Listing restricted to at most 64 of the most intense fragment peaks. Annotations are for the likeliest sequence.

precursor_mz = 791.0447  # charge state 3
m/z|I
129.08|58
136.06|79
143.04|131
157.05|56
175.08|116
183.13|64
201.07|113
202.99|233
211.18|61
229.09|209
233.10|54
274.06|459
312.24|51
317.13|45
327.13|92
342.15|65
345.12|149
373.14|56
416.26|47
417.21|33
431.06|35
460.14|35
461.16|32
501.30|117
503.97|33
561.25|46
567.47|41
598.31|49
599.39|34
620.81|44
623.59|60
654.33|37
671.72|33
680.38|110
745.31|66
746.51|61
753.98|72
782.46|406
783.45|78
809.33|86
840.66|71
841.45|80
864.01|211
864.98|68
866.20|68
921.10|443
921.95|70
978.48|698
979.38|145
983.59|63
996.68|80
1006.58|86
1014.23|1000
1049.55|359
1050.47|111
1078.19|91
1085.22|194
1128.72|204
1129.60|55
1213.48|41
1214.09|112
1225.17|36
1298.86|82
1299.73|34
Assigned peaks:
175.08: y1
501.30: y4
745.31: y6
373.14: y6^2
680.38: y12^2
753.98: y13^2
782.46: y14^2
864.01: y15^2
921.10: y16^2
978.48: y17^2
1014.23: y18^2
1049.55: y19^2
1085.22: y20^2
202.99: b2
274.06: b3
345.12: b4
157.05: y1-H2O
598.31: y5-H2O
327.13: b4-H2O
654.33: b13-H2O^2
317.13: a4
136.06: immonium Y
Plausible peptides:
1. SDAAADNYGFLLSSVDEDGIRR (secure)
PTMs: none
Formula: C100H155N29O38
Calculated mass: 2370.1088 Da
Error: +1.5 ppm
Matched intensity: 63%
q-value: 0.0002
Protein: Rho guanine nucleotide exchange factor TIAM1 (Tiam1, Q60610)
Order not fixed by the main ion series: S1-D2, L11-D16, E17-D18, G19-R21

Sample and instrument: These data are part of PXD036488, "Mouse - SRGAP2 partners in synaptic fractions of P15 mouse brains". Sampled organism(s): Mus musculus. The digestion used trypsin. Acquired on Orbitrap Fusion with HCD. The fragment scans are low resolution (about ±0.5 m/z).